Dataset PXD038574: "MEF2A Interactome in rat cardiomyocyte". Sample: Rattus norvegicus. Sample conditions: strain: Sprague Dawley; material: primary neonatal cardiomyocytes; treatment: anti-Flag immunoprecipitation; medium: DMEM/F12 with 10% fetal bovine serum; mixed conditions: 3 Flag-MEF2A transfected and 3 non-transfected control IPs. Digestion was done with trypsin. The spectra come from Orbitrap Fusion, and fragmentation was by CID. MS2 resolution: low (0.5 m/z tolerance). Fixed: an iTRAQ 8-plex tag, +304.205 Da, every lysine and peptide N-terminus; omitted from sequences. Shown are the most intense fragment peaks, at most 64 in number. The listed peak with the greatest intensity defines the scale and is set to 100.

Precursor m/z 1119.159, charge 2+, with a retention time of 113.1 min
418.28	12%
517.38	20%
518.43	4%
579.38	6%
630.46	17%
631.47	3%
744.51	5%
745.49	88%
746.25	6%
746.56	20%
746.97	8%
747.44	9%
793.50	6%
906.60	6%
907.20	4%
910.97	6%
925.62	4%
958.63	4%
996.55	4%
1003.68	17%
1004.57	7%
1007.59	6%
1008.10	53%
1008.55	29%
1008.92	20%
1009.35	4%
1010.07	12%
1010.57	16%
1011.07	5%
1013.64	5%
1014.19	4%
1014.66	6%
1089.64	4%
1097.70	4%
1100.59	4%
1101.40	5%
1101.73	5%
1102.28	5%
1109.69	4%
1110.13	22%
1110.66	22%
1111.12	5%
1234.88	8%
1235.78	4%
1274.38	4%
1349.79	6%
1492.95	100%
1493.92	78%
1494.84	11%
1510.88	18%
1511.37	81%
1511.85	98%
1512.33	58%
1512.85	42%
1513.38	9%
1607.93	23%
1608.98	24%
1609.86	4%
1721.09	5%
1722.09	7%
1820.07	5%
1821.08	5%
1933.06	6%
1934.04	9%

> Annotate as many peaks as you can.
579.38 y4
793.50 y6 +TI
906.60 y7 +I
1003.68 y8 +P
1492.95 y10 +GK
746.97 y10 2+
1721.09 y12 +NN
1820.07 y13 +V
418.28 b1 +L
517.38 b2 +V
631.47 b3 +N
745.49 b4 +N
1234.88 b6 +GK
1934.04 b12
1110.13 parent-H2O 2+
518.43 b2 13C
1004.57 y8 13C
1235.78 b6 13C
1493.92 y10 13C
1821.08 y13 13C

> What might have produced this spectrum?
LVNNGKPITIFQER, 99%

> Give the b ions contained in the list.
b1, b2, b3, b4, b6 and b12.